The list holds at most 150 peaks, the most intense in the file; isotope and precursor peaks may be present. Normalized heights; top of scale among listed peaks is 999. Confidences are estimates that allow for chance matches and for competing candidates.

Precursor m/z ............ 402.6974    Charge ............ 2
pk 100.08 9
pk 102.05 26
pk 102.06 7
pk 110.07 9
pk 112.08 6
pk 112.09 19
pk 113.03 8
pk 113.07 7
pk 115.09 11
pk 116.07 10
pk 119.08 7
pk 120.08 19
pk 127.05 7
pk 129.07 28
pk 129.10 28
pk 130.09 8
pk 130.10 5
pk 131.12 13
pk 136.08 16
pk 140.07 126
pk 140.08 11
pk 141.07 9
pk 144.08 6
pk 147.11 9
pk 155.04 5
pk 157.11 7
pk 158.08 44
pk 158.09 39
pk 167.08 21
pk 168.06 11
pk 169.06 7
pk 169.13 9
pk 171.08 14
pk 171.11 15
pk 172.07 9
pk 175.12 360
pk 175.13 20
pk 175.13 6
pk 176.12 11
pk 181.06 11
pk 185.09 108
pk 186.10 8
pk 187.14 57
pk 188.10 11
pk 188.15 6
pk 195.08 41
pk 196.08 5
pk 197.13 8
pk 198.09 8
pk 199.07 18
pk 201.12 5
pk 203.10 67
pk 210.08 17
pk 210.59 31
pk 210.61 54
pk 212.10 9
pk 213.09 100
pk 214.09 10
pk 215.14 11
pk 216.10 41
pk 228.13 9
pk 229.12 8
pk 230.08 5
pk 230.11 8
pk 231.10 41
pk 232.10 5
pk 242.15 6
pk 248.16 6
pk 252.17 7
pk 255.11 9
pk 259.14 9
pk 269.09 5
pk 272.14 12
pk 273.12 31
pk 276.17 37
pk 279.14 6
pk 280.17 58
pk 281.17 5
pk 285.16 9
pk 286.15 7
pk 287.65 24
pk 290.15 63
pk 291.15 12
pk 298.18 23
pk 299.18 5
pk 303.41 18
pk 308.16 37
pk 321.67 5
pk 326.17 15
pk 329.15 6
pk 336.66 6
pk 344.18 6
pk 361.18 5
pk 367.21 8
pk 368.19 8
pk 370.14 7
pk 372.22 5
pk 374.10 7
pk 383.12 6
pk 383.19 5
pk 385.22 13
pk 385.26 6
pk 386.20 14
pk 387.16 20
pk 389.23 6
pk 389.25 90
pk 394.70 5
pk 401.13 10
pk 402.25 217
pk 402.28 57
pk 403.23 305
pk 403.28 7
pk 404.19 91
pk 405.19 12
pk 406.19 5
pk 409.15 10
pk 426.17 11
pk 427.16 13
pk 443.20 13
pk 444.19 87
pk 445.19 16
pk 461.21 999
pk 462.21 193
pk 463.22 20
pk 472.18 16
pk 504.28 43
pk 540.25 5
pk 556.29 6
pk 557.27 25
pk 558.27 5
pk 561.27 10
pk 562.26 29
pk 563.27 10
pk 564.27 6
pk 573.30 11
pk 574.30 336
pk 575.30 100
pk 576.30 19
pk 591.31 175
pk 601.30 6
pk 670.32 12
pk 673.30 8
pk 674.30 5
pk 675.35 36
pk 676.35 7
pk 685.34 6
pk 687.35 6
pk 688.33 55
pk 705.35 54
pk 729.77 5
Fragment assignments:
ion	m/z
y1	175.12
y2	290.15
y4	461.21
y5	574.30
y5^2	287.65
y6	675.35
b2	231.10
y1-H2O	157.11
y1-NH3	158.09
y2-H2O	272.14
y2-NH3	273.12
y3-NH3	387.16
y4-H2O	443.20
y4-NH3	444.19
y5-H2O	556.29
y5-NH3	557.27
y5-NH3^2	279.14
b2-H2O	213.09
b3-H2O	326.17
b4-H2O	383.19
a1	102.05
a2	203.10
internal-GN-CO	144.08
internal-IG	171.11
internal-GN	172.07
internal-TI-CO	187.14
internal-TI-H2O	197.13
internal-TI	215.14
internal-ND	230.08
internal-IGN	285.16
internal-TIGN	386.20
imm. R-NH3	112.09
y1 isotope	176.12
internal-TI-CO isotope	188.15
b2-H2O isotope	214.09
b2 isotope	232.10
y2 isotope	291.15
y4-NH3 isotope	445.19
y4 isotope	462.21
y4 2nd isotope	463.22
y5-NH3 isotope	558.27
y5 isotope	575.30
y5 2nd isotope	576.30
y6 isotope	676.35
Call: ETIGNDR, 98%
Cleavages seen: 5 of 6; From protein: Medium-chain acyl-CoA ligase ACSF2, mitochondrial (Acsf2, Q9VMR6); Species: Drosophila melanogaster; Neutral mass: 803.380 Da

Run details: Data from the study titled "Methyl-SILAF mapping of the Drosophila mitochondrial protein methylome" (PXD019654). The biological source of the sample is Drosophila melanogaster. Proteolysis: trypsin. Acquired with HCD fragmentation.